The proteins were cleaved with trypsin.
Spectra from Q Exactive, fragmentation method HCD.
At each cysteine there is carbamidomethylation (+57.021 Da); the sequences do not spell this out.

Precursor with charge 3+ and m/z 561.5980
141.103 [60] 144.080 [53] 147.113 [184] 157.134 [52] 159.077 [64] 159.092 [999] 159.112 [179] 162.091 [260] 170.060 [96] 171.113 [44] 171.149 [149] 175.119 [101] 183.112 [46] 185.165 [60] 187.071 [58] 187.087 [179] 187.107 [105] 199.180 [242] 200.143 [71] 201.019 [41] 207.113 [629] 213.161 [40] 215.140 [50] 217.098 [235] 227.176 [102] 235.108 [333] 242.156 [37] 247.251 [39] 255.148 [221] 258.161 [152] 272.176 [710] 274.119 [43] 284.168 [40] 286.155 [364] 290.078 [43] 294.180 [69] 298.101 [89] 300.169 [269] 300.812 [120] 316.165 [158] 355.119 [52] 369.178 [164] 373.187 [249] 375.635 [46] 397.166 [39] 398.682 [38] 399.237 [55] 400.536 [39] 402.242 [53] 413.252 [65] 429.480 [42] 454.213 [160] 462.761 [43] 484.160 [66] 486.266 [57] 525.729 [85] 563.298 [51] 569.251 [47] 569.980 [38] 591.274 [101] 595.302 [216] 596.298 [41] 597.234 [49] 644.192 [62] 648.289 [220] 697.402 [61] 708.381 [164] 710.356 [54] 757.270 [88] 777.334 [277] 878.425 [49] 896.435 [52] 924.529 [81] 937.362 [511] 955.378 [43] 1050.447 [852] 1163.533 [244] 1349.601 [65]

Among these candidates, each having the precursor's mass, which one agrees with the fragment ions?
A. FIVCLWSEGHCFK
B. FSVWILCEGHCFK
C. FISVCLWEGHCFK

Choice B, FSVWILCEGHCFK.

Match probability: 0.99
Identified fragments: y1 = 147.113 | y2 = 294.180 | y3 = 454.213 | y4 = 591.274 | y5 = 648.289 | y6 = 777.334 | y7 = 937.362 | y8 = 1050.447 | y8²⁺ = 525.729 | y9 = 1163.533 | y10 = 1349.601 | b2 = 235.108 | b2-H2O = 217.098 | b3-H2O = 316.165 | a2 = 207.113 | int(EG-CO) = 159.077 | int(SV-CO) = 159.112 | int(EG) = 187.071 | int(SV) = 187.107 | int(IL-CO) = 199.180 | int(IL) = 227.176 | int(VW-CO) = 258.161 | int(WI-CO) = 272.176 | int(LC) = 274.119 | int(VW) = 286.155 | int(CE) = 290.078 | int(WI) = 300.169 | int(GHC) = 355.119 | int(SVW) = 373.187 | int(VWI) = 399.237 | int(WIL) = 413.252 | int(CEGH) = 484.160 | Imm-W = 159.092